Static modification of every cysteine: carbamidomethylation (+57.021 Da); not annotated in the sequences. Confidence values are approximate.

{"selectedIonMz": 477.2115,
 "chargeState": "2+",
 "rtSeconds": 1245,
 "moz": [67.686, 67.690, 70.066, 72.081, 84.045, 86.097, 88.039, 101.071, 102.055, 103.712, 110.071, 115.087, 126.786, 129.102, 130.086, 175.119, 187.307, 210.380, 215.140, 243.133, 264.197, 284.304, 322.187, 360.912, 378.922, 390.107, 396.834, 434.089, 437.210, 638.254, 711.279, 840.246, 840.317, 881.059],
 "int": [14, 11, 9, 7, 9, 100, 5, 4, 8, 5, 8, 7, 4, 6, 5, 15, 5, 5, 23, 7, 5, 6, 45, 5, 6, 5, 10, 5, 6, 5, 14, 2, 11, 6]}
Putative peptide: LENCDFR
P(correct): 98%
Mods: only the fixed ones; Molecular formula: C39H60N12O14S; Precursor mass error: +1.2 ppm; Matched intensity: 64%; Cleavages seen: 5 of 6; Protein match: Neutrophilic granule protein (Predicted) (Ngp, A6I3E3); Position in protein: 84-90; Precursor neutral mass: 952.408 Da; Stretches of unproven order: N3-C4
What each peak is:
84.045,Imm-E-H2O
86.097,Imm-L/I
88.039,Imm-D
102.055,Imm-E
175.119,y1
215.140,a2
243.133,b2
322.187,y2
390.107,NCD internal
437.210,y3
711.279,y5
840.317,y6

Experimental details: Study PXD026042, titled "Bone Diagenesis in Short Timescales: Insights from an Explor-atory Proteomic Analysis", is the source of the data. organism=Rattus rattus. Recorded for this sample: material: limb bone; extract: acid-insoluble guanidine hydrochloride extract. The sample was digested using trypsin. The mass spectrometer used for acquisition was Q Exactive HF.